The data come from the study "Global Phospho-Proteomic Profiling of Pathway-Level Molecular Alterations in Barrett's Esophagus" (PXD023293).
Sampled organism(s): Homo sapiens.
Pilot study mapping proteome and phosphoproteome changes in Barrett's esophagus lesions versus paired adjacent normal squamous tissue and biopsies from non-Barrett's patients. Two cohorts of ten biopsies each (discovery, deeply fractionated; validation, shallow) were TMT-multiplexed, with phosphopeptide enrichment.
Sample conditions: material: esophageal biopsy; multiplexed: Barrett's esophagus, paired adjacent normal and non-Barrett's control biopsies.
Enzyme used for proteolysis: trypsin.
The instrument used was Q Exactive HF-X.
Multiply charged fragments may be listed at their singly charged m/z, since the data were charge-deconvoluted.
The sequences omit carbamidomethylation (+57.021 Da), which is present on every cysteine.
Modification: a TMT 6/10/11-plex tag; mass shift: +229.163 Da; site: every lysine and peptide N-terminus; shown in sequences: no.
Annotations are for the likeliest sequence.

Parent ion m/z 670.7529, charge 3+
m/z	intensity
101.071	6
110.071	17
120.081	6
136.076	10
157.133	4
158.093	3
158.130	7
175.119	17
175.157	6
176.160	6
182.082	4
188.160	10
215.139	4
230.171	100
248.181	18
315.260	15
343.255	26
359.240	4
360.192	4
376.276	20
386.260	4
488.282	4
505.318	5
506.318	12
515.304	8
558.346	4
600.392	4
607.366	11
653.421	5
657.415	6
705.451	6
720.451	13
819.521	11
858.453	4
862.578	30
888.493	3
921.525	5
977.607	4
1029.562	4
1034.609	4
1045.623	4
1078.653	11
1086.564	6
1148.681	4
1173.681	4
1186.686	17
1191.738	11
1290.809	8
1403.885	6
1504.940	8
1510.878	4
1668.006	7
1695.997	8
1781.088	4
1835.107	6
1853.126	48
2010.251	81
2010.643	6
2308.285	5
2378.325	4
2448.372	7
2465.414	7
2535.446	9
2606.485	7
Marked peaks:
- y1, 376.276
- y2, 505.318
- y3, 862.578
- y4, 977.607
- y5, 1078.653
- y6, 1191.738
- y7, 1290.809
- y8, 1403.885
- y9, 1504.940
- y10, 1668.006
- b1, 343.255
- b2, 506.318
- b3, 607.366
- b4, 720.451
- b5, 819.521
- b8, 1148.681
- a1, 315.260
- precursor, 2010.251
- imm(Y), 136.076
- intact tag, 230.171
Assignment: LYTLVITDKEK
Est. probability: 99%
Also possible: -
Molecular formula: C85[13C]12H163N16[15N]3O25 | Intensity explained: 55% | Bond coverage: 10 of 10 | Source protein: Large ribosomal subunit protein eL38 (RPL38, P63173) | Taxon: Homo sapiens | Measured neutral mass: 2009.237 Da